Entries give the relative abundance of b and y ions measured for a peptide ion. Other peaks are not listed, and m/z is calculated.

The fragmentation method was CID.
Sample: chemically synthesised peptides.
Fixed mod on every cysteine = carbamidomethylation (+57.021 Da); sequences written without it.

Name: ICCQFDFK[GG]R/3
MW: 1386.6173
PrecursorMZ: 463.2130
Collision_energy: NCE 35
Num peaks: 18
175.119 13 y1+
209.132 2 y2++
274.122 20 b2+
282.666 14 y3++
340.180 20 y4++
413.714 22 y5++
417.257 35 y2+
434.153 49 b3+
477.743 4 y6++
557.759 42 y7++
562.211 42 b4+
564.325 53 y3+
607.260 7 b8++
637.774 100 y8++
679.352 37 y4+
709.280 5 b5+
824.307 11 b6+
826.421 6 y5+

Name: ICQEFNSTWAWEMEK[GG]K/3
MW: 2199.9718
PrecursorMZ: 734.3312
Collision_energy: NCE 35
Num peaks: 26
274.122 13 b2+
389.251 10 y2+
402.181 4 b3+
482.731 7 y6++
518.293 14 y3+
531.223 7 b4+
611.290 14 y8++
649.334 26 y4+
661.814 15 y9++
678.292 12 b5+
705.330 11 y10++
762.351 7 y11++
778.376 21 y5+
792.334 6 b6+
835.885 9 y12++
879.367 4 b7+
900.406 20 y13++
964.456 100 y6+
980.414 7 b8+
1027.940 4 b15++
1035.493 16 y7+
1044.451 20 y15++
1166.494 2 b9+
1221.572 5 y8+
1237.531 8 b10+
1322.620 3 y9+

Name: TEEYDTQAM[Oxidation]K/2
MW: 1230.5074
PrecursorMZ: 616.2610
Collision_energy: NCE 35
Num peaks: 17
231.098 33 b2+
294.148 6 y2+
360.140 25 b3+
365.185 13 y3+
493.244 11 y4+
501.216 8 y8++
523.203 13 b4+
565.737 5 y9++
594.292 28 y5+
638.230 11 b5+
709.319 39 y6+
739.278 5 b6+
867.337 8 b7+
872.382 51 y7+
938.374 6 b8+
1001.424 100 y8+
1085.409 10 b9+

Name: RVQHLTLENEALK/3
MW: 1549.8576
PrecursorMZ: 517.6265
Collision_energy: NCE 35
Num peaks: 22
260.197 3 y2+
261.151 32 b4++
317.693 58 b5++
331.234 10 y3+
368.217 45 b6++
384.235 23 b3+
408.727 6 y7++
424.759 10 b7++
459.251 6 y8++
489.280 19 b8++
521.294 74 b4+
546.301 6 b9++
574.320 16 y5+
584.322 6 y10++
610.823 39 b10++
634.378 16 b5+
646.341 52 b11++
703.362 61 y6+
735.426 3 b6+
816.446 58 y7+
917.494 100 y8+
1030.578 6 y9+

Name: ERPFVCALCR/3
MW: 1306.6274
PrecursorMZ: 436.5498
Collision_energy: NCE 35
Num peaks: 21
175.119 7 y1+
224.620 16 y3++
260.139 18 y4++
286.151 2 b2+
315.174 28 b5++
335.150 35 y2+
340.154 100 y5++
383.204 3 b3+
389.689 19 y6++
395.189 87 b6++
430.708 46 b7++
448.234 74 y3+
487.250 11 b8++
511.749 15 y8++
519.271 97 y4+
530.272 16 b4+
567.265 8 b9++
629.341 29 b5+
679.301 36 y5+
789.371 4 b6+
860.408 3 b7+

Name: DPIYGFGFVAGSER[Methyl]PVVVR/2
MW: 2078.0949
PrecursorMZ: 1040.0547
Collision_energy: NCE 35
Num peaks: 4
569.377 1 y5+
739.494 2 y6+
934.015 2 y17++
982.541 100 y18++